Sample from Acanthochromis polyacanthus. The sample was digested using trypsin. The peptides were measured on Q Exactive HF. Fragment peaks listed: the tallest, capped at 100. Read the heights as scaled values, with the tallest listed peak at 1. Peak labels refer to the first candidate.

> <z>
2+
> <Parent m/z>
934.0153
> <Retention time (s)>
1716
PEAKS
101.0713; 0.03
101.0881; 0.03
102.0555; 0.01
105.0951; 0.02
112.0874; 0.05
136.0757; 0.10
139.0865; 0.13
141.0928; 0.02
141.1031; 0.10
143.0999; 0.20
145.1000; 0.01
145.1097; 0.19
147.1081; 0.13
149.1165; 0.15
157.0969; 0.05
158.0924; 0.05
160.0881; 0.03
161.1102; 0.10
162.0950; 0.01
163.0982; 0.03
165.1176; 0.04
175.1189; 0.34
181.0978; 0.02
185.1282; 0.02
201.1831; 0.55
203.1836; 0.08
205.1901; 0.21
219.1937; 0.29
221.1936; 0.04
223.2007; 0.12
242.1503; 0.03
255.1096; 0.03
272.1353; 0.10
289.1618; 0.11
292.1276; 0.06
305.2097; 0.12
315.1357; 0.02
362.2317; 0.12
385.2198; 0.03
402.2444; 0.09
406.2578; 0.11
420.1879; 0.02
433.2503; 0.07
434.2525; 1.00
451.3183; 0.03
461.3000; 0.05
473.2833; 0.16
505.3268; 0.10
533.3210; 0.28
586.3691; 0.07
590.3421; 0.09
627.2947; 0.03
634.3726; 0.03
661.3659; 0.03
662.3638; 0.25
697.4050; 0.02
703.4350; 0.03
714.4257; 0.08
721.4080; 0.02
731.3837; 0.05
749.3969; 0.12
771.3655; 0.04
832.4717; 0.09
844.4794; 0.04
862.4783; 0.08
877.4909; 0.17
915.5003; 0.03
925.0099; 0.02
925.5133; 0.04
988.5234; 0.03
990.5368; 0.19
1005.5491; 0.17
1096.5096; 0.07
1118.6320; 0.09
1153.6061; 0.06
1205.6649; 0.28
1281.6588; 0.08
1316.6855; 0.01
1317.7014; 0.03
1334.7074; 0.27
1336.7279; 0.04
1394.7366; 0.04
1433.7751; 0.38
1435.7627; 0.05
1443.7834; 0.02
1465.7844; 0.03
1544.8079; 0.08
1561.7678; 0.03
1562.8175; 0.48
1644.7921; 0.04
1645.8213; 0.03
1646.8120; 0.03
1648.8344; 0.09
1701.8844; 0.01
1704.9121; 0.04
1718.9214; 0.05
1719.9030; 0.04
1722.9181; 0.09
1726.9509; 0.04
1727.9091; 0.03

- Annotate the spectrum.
  y1 +R (175.1189); y2 +N (289.1618); y3 +I (402.2444); y4 +A (473.2833); y5 +L (586.3691); y6 +Q (714.4257); y7 +Y (877.4909); y8 +Q (1005.5491); y9 +L (1118.6320); y10 +S (1205.6649); y11 +E (1334.7074); y12 +V (1433.7751); b1 +[+304.2054]-E (434.2525); b2 +V (533.3210); b3 +E (662.3638); b4 +S (749.3969); b5 +L (862.4783); b6 +Q (990.5368); b7 +Y (1153.6061); b8 +Q (1281.6588); b9 +L (1394.7366); b10 +A (1465.7844); y1-NH3 (158.0924); y2-NH3 (272.1353); y3-NH3 (385.2198); y6-NH3 (697.4050); y8-NH3 (988.5234); y11-H2O (1316.6855); b4-H2O (731.3837); b5-H2O (844.4794); a1 (406.2578); a2 (505.3268); a3 (634.3726); a4 (721.4080); precursor-H2O(2+) (925.0099); int LA (185.1282); int LQ (242.1503); int QY (292.1276); int QYQ (420.1879); immonium Q (101.0713); immonium E (102.0555); immonium R-NH3 (112.0874); immonium Y (136.0757); precursor-H2O(2+) 13C (925.5133)

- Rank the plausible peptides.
  [+304.2054]-EVESLQYQLAINR - very high, 99%

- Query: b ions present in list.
  b1, b2, b3, b4, b5, b6, b7, b8, b9 and b10.